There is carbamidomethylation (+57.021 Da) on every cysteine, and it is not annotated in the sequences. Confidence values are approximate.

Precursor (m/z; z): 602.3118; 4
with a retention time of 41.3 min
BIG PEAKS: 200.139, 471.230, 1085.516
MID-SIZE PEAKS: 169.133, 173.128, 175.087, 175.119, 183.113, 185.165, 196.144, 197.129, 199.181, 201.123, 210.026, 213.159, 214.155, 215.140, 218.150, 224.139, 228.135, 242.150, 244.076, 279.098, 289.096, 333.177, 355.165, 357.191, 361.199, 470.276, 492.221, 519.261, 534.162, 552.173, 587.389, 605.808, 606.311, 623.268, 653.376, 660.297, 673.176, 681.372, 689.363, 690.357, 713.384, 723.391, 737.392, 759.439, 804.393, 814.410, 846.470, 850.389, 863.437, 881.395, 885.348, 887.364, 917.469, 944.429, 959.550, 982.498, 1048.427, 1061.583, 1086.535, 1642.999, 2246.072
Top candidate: RAENPIVSDLTGEFHNRPPTR (probable, 90%)
Formula: C103H164N34O33 | Theoretical neutral mass: 2405.2200 Da | Precursor mass error: -0.8 ppm | Source protein: dihydropyrimidinase (RRG08_008537, A0AAE0YDI7) | Protein positions: 562-582 | Protein's organism: Elysia crispata | Precursor neutral mass: 2405.218 Da
Fragment assignments:
471.230 → b4
175.119 → y1
681.372 → b6
863.437 → y15++
982.498 → b9
653.376 → a6
470.276 → y4
606.311 → y10++ isotope
723.391 → y6-NH3
357.191 → b3
605.808 → y10++

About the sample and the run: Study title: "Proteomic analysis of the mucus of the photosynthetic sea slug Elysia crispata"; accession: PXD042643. Species of origin: Elysia crispata. Enzyme: trypsin. Spectra were acquired by HCD fragmentation; the instrument was Q Exactive.